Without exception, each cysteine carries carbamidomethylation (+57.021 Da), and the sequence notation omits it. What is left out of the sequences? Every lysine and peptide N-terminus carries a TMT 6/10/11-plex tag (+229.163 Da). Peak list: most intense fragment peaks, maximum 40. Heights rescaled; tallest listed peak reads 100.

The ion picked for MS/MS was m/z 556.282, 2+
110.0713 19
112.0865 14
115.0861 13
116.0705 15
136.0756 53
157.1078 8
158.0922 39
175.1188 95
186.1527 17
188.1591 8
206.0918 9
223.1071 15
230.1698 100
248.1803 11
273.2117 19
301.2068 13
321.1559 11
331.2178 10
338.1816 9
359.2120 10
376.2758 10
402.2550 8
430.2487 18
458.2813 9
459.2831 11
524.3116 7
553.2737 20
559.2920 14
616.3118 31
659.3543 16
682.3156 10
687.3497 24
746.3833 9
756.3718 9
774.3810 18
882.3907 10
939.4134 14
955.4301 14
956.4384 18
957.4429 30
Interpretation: AEEGASYR
Confidence: 0.99
Formula: C44[13C]4H75N12[15N]O17; Calculated monoisotopic mass: 1110.5508 Da; Protein: DNA polymerase epsilon catalytic subunit A (POLE, Q07864); Organism: Homo sapiens; Order not shown by the fragments: none
Interpreted peaks:
ion	m/z
whole tag	230.1698
y1	175.1188
Imm-Y	136.0756
y1-NH3	158.0922
b4	616.3118
b5	687.3497
y5	553.2737
a1	273.2117
b2	430.2487
b6	774.3810
a5	659.3543
b3	559.2920
Imm-R-NH3	112.0865
b1	301.2068
y2-NH3	321.1559
y6	682.3156
b6-H2O	756.3718
y2	338.1816
a6	746.3833
a2	402.2550
y1-H2O	157.1078

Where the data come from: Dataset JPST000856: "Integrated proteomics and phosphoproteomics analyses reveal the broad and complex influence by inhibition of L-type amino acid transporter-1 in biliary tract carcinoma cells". Taxonomy: Homo sapiens. Experimental condition: strain: HuCCT1; material: biliary tract cancer cells; extract: whole proteome. Proteins were proteolysed with trypsin. Acquisition instrument: Q Exactive.